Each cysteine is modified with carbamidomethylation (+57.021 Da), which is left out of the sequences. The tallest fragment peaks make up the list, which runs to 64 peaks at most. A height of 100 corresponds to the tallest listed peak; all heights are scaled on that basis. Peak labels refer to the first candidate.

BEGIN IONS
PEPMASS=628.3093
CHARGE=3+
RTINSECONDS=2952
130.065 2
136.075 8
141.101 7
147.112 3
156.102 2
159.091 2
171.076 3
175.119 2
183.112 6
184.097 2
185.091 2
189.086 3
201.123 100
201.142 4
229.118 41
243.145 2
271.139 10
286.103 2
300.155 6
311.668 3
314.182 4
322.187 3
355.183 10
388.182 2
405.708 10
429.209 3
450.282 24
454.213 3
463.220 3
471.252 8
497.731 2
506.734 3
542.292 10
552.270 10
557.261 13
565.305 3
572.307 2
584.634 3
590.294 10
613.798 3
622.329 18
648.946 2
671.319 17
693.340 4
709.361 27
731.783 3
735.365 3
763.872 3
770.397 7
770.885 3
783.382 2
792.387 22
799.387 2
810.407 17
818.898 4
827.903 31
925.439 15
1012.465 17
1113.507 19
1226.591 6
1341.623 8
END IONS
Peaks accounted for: 147.112 is y1 | 450.282 is y3 | 565.305 is y4 | 622.329 is y5 | 311.668 is y5 2+ | 709.361 is y6 | 355.183 is y6 2+ | 810.407 is y7 | 405.708 is y7 2+ | 925.439 is y8 | 463.220 is y8 2+ | 1012.465 is y9 | 506.734 is y9 2+ | 1113.507 is y10 | 557.261 is y10 2+ | 1226.591 is y11 | 613.798 is y11 2+ | 1341.623 is y12 | 671.319 is y12 2+ | 792.387 is y13 2+ | 827.903 is y14 2+ | 552.270 is y14 3+ | 229.118 is b2 | 300.155 is b3 | 542.292 is b4 | 770.397 is b6 | 454.213 is y8-H2O 2+ | 497.731 is y9-H2O 2+ | 783.382 is y13-H2O 2+ | 818.898 is y14-H2O 2+ | 201.123 is a2 | 171.076 is int(TS-H2O) | 189.086 is int(TS) | 314.182 is int(AK[+114.0429]) | 429.209 is int(AK[+114.0429]D) | 471.252 is int(K[+114.0429]DI)
Likeliest peptide: DLAK[+114.0429]DITSDTSGDFRK
Match confidence: 99%
Formula: C78H127N23O31; Calculated mass: 1881.9068 Da; Bonds covered: 13 of 15; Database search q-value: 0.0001; From protein: Annexin A1 (Anxa1, P10107); Protein positions: 163-178; Neutral mass: 1881.906 Da

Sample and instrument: Sample organism: Mus musculus. Conditions of this sample: material: macrophages; treatment: vehicle (PBS); extract: K-ε-GG ubiquitin remnant peptide enrichment. Cleavage enzyme: trypsin. Instrument: Q Exactive (fragmentation by HCD).